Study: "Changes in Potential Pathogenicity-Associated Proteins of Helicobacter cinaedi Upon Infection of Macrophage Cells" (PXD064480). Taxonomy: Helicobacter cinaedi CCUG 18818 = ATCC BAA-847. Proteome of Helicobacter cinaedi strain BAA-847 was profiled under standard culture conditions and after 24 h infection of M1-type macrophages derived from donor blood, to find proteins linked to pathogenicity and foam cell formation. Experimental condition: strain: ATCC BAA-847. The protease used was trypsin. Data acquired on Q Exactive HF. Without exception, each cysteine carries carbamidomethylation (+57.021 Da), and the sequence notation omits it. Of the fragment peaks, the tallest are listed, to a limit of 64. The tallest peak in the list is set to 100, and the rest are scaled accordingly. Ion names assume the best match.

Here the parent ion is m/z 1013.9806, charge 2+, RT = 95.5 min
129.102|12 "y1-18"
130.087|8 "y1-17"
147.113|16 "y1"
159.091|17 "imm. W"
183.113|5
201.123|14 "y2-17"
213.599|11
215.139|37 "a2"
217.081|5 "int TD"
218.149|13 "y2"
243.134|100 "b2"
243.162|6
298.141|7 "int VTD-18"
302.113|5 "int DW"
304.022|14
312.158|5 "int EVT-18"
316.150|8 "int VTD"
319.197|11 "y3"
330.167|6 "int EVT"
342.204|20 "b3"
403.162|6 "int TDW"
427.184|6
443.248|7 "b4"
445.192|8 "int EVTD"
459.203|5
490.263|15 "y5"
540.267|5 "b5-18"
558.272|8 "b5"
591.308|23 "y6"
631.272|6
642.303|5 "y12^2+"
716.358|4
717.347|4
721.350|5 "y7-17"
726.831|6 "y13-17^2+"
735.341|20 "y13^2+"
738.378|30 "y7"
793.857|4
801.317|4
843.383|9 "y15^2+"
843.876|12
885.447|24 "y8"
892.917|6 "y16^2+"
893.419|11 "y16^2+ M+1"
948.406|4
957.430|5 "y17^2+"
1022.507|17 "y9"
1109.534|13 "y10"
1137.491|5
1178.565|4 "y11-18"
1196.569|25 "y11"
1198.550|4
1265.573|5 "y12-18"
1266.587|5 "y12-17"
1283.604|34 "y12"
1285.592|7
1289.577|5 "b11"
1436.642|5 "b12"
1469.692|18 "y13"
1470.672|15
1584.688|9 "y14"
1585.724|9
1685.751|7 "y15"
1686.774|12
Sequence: IEVTDWSSSHFFTGNTAK
Estimated confidence: almost certain, 99%
Chemical formula: C91H131N23O30
Calculated mass: 2025.9432 Da
Explained intensity: 82%
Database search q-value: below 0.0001
Precursor neutral mass: 2025.947 Da
Residues whose order the peaks leave open: G14-N15